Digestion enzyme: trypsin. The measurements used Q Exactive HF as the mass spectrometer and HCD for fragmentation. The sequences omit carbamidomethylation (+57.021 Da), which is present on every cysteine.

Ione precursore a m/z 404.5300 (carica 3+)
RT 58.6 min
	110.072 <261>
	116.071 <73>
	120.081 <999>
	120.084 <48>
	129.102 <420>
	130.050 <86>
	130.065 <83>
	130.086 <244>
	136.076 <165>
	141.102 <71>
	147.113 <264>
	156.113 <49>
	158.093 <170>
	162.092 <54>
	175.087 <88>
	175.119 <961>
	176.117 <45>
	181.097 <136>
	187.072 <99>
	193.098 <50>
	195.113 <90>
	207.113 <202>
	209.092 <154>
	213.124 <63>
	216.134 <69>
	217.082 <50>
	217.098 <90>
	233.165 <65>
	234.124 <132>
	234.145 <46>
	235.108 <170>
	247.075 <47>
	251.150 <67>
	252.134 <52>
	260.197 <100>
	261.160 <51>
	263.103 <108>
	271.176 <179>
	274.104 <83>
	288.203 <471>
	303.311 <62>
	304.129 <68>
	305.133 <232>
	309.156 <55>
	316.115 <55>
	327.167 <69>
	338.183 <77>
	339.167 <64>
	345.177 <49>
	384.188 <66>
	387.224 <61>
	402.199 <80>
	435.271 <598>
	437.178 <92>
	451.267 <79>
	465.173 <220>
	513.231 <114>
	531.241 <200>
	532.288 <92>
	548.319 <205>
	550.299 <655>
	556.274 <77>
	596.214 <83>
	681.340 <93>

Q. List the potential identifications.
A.
1. KSEGEMDFLR, firm, 99%

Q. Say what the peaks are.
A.
F immonium: 120.081
y1: 175.119
y4: 550.299
y3: 435.271
y2: 288.203
b5: 531.241
y2-NH3: 271.176
internal DF-CO: 235.108
y1-NH3: 158.093
b5-H2O: 513.231
internal DF: 263.103
internal EG: 187.072
y5: 681.340
y4-H2O: 532.288
internal SEG: 274.104
b4: 402.199
b3-H2O: 327.167
b2: 216.134
b4-H2O: 384.188
internal FL-CO: 233.165
internal EGE: 316.115
internal FL: 261.160
internal SE: 217.082
b3: 345.177
internal MD: 247.075

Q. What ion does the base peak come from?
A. The ion F immonium accounts for m/z 120.081: the immonium ion of phenylalanine.

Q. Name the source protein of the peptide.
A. Eukaryotic translation initiation factor 3 subunit L (Eif3l, Q8QZY1), residues 207 to 216.

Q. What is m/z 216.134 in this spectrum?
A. The annotation at m/z 216.134 is b2, which stands for the first 2 residues (KS), charge 1+.